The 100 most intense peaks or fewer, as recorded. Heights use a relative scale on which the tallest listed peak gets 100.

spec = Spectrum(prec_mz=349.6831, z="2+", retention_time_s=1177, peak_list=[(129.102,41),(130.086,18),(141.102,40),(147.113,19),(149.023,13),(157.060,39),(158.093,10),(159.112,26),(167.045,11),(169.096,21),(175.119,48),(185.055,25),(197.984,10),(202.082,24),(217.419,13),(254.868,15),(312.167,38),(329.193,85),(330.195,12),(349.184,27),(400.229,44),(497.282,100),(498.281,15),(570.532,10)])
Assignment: SNPAPGR [98%]
Precursor error: +1.3 ppm; Cleavages seen: 4 of 6; Precursor neutral mass: 697.352 Da; Order taken from the database: S1-N2, P5-G6
Peak identities: 141.102 is internal-PA-CO, 158.093 is y1-NH3, 169.096 is internal-PA, 175.119 is y1, 185.055 is b2-NH3, 202.082 is b2, 312.167 is y3-NH3, 329.193 is y3, 330.195 is y3 isotope, 400.229 is y4, 497.282 is y5, 498.281 is y5 isotope

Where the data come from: Experimental condition: material: conidial surface peptides (trypsin shaving); medium: potato dextrose agar. Proteins were digested with trypsin. Spectrometer: Q Exactive HF.